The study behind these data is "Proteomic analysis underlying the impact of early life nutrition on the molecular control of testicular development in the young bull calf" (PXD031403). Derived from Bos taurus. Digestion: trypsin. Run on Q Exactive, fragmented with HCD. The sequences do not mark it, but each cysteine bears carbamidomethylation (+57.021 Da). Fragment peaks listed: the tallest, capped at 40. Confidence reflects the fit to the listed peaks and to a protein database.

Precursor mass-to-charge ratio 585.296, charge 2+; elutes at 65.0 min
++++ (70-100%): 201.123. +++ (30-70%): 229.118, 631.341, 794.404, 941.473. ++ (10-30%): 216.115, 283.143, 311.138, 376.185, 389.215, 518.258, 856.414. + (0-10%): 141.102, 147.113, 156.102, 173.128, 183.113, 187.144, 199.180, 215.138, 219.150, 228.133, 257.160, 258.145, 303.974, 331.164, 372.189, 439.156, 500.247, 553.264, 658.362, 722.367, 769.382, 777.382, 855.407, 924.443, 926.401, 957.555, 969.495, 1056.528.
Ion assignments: [(147.11, "y1"), (201.12, "a2"), (229.12, "b2"), (257.16, "y2-H2O"), (258.15, "y2-NH3"), (283.14, "int FY-CO"), (311.14, "int FY"), (372.19, "y3-NH3"), (376.19, "b3"), (389.22, "y3"), (500.25, "y4-H2O"), (518.26, "y4"), (553.26, "int FYLE"), (631.34, "y5"), (777.38, "y6-NH3"), (794.40, "y6"), (924.44, "y7-NH3"), (941.47, "y7")]
Proposed peptide: DIFYLENQK (99%)
PTMs: none | Elemental formula: C54H80N12O17 | Intensity explained: 73% | Bonds covered: 6 of 8 | From protein: Phosphorylated adapter RNA export protein (PHAX, Q3MHI4) | Location: 306-314 | Taxon: Bos taurus | Precursor neutral mass: 1168.577 Da